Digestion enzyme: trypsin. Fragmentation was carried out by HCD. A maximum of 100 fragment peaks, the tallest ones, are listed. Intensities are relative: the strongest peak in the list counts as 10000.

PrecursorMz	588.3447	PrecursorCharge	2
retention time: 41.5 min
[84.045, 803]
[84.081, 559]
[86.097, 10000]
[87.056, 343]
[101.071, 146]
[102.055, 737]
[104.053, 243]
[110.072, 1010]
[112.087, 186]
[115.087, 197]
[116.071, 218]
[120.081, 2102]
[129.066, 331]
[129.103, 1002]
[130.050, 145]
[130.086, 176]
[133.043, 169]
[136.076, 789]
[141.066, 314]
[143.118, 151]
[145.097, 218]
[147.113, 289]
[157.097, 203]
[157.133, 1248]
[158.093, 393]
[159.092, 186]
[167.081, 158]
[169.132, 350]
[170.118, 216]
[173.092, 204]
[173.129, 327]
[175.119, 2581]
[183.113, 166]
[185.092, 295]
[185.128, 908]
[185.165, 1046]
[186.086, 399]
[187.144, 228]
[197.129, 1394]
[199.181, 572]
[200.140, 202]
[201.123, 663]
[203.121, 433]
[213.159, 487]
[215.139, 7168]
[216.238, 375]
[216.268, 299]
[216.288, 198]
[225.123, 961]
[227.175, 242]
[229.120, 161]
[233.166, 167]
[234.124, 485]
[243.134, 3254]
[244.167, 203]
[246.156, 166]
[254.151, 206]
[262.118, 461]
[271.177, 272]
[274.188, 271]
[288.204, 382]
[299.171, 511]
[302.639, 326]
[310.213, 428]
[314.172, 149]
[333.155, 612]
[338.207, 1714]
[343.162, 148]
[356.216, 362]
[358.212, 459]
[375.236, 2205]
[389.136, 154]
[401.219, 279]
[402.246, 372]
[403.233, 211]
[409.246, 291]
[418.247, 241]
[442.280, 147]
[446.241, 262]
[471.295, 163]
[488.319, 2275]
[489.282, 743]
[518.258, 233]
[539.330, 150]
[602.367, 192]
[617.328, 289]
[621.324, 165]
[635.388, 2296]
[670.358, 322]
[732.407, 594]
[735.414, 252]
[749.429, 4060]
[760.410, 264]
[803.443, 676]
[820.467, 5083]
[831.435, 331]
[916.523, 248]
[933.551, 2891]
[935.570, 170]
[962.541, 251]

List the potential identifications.
ELLANFISLR
Posterior probability: 0.99
Other contenders: n/a

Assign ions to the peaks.
- imm. E-H2O, 84.045
- imm. L/I, 86.097
- imm. N, 87.056
- a1+, 102.055
- imm. R-NH3, 112.087
- imm. F, 120.081
- int(LA-CO), 157.133
- y1-NH3+, 158.093
- int(IS-CO), 173.129
- y1+, 175.119
- int(IS-H2O), 183.113
- int(LA), 185.128
- int(AN), 186.086
- int(LL-CO), 199.181
- int(IS), 201.123
- a2+, 215.139
- b2-H2O+, 225.123
- int(LL), 227.175
- int(NF-CO), 234.124
- b2+, 243.134
- int(NF), 262.118
- y2-NH3+, 271.177
- y2+, 288.204
- int(LAN), 299.171
- int(ANF), 333.155
- b3-H2O+, 338.207
- b3+, 356.216
- y3-NH3+, 358.212
- y3+, 375.236
- b4-H2O+, 409.246
- int(LANF), 446.241
- y4-NH3+, 471.295
- y4+, 488.319
- y5+, 635.388
- b6-H2O+, 670.358
- y6-NH3+, 732.407
- y6+, 749.429
- y7-NH3+, 803.443
- y7+, 820.467
- y8-NH3+, 916.523
- y8+, 933.551

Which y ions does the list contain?
y1, y2, y3, y4, y5, y6, y7 and y8.

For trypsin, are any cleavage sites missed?
No site was missed.